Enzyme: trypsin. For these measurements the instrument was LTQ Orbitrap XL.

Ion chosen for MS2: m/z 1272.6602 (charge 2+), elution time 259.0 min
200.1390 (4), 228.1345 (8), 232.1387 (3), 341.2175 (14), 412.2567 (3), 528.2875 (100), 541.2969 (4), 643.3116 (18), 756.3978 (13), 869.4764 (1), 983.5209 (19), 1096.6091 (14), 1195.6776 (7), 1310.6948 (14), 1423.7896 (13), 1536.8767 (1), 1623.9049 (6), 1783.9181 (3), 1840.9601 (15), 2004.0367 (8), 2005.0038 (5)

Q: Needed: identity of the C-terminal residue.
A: R (arginine).

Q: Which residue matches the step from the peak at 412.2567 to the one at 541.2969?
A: The gap equals 129.0402 and corresponds to glutamate (E), which has a residue mass of 129.0426.

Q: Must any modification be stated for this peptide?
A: Yes, this peptide carries carbamidomethylation on C8.

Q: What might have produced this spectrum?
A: NLLAEYGC[Carbamidomethyl]SLLDVINILDPQAGR [99%]

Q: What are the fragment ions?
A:
200.1390: a2
228.1345: b2
232.1387: y2
341.2175: b3
412.2567: b4
528.2875: y5
541.2969: b5
643.3116: y6
756.3978: y7
869.4764: y8
983.5209: y9
1096.6091: y10
1195.6776: y11
1310.6948: y12
1423.7896: y13
1536.8767: y14
1623.9049: y15
1783.9181: y16
1840.9601: y17
2004.0367: y18